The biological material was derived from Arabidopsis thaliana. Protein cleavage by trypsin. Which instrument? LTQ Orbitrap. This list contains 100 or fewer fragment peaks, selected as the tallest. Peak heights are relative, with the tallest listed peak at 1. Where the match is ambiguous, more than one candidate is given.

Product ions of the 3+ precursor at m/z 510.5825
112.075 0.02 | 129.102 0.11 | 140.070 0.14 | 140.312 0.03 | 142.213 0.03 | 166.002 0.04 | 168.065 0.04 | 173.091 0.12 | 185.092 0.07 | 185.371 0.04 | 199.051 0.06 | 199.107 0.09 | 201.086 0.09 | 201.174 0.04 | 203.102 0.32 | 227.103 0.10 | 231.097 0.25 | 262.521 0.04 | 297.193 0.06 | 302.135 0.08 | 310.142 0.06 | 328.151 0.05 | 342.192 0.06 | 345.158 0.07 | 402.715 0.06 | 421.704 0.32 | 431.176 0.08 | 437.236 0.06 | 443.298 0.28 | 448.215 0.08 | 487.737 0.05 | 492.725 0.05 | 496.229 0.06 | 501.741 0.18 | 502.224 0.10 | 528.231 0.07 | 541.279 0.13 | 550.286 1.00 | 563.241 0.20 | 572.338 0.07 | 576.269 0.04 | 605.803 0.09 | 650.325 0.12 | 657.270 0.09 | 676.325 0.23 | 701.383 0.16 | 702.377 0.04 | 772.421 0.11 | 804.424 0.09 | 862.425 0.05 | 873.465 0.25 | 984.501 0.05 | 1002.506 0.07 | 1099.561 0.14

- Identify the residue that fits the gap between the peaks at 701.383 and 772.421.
  The two peaks differ by 71.038; this matches alanine (A), residue mass 71.037.

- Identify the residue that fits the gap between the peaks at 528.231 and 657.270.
  That is a gap of 129.039, so it matches glutamate (E) (residue mass 129.043).

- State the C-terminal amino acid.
  Lysine [K].

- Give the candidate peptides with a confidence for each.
    TEAEPETAEEPAKK: 99%

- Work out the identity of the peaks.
  443.298	y4
572.338	y5
701.383	y6
772.421	y7
873.465	y8
437.236	y8^2
1002.506	y9
1099.561	y10
550.286	y10^2
650.325	y12^2
231.097	b2
302.135	b3
431.176	b4
528.231	b5
657.270	b6
129.102	y1-H2O
342.192	y6-H2O^2
984.501	y9-H2O
541.279	y10-H2O^2
605.803	y11-H2O^2
203.102	a2
173.091	int(TA)
199.107	int(EP-CO)
201.086	int(EA)
227.103	int(EP)
297.193	int(PAK)
310.142	int(PET-H2O)
328.151	int(PET)